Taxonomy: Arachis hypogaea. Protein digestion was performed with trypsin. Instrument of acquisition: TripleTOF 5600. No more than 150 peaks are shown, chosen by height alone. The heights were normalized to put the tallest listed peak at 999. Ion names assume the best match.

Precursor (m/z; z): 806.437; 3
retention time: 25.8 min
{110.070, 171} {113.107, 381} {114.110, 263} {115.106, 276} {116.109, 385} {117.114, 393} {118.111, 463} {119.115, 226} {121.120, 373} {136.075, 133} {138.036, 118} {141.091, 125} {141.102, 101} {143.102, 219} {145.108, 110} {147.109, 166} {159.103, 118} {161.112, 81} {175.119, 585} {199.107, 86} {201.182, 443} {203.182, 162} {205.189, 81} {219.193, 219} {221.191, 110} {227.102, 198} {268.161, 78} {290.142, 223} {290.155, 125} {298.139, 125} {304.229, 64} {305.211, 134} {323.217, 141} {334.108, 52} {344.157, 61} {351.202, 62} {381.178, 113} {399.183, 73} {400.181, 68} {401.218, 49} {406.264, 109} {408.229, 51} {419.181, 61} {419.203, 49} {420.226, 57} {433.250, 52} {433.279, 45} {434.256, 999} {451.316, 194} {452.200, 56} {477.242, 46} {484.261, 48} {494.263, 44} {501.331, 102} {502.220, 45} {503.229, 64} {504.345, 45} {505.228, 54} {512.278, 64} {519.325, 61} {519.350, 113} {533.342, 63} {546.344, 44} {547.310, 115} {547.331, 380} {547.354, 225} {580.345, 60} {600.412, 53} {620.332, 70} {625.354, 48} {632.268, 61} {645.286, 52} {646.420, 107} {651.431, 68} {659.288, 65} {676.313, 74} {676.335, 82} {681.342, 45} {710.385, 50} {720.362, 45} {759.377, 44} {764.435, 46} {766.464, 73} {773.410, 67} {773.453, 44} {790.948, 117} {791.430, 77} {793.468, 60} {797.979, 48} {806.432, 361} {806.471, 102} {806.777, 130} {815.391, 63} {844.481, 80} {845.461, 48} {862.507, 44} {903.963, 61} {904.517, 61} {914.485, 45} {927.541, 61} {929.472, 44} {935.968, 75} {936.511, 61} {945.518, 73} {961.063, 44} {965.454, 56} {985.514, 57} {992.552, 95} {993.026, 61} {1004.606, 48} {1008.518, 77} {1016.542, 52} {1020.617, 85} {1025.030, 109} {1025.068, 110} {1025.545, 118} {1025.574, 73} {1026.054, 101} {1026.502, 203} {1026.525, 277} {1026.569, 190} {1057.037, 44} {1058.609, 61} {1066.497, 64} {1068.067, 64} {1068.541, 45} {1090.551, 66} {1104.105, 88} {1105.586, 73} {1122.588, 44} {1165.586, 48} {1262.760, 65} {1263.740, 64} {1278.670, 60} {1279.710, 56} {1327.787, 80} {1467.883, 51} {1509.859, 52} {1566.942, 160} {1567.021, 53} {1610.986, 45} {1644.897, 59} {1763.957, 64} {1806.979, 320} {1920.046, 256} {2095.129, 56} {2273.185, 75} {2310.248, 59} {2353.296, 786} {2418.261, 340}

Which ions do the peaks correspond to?
175.119	y1
290.142	y2
419.181	y3
676.335	y6
1644.897	y15
434.256	b1
547.331	b2
844.481	b5
945.518	b6
1058.609	b7
1327.787	b9
797.979	b12²⁺
502.220	y4-H2O
659.288	y6-NH3
929.472	y9-CH4SO
1026.525	y10-CH4SO
1806.979	y17-CH4SO
1920.046	y18-CH4SO
406.264	a1
519.350	a2
298.139	int(PEA)
625.354	int(PEATIL)
305.211	tag ion
113.107	tag reporter
114.110	tag reporter
115.106	tag reporter
116.109	tag reporter
117.114	tag reporter
118.111	tag reporter
119.115	tag reporter
121.120	tag reporter

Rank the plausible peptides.
[iTRAQ8plex]-ELPEATILRPAVM[Oxidation]VGTEDR, secure, 99%

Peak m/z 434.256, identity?
m/z 434.256 is identified as b1, representing the first residue (E), charge 1+.

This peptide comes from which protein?
NAD-dependent epimerase/dehydratase domain-containing protein (Ahy_B02g058827, A0A445AFH3), residues 205 to 223.